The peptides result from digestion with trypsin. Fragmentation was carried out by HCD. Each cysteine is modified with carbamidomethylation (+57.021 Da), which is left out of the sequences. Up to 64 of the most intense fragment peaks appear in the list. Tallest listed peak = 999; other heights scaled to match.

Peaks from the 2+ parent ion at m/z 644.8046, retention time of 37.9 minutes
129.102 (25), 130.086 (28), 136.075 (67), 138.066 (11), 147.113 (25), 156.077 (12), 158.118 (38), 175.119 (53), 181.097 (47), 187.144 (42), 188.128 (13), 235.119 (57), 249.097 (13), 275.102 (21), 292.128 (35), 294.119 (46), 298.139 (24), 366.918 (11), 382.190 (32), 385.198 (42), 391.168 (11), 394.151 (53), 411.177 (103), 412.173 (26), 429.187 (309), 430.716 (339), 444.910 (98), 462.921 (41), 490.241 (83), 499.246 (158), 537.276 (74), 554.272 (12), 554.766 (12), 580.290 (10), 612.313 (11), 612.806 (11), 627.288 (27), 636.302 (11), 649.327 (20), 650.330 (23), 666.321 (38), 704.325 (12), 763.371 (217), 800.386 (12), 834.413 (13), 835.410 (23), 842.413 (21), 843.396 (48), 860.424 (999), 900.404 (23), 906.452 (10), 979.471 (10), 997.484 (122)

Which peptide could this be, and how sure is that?
YQHPPEYGAAR [99%]

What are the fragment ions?
136.075 is imm(Y); 175.119 is y1+; 235.119 is int HP; 275.102 is b2-NH3+; 292.128 is b2+; 382.190 is y7++; 411.177 is b3-H2O+; 429.187 is b3+; 430.716 is y8++; 490.241 is y9-H2O++; 499.246 is y9++; 537.276 is y5+; 554.272 is y10-H2O++; 554.766 is y10-NH3++; 666.321 is y6+; 763.371 is y7+; 842.413 is y8-H2O+; 843.396 is y8-NH3+; 860.424 is y8+; 979.471 is y9-H2O+; 997.484 is y9+

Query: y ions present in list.
y1, y5, y6, y7, y8 and y9.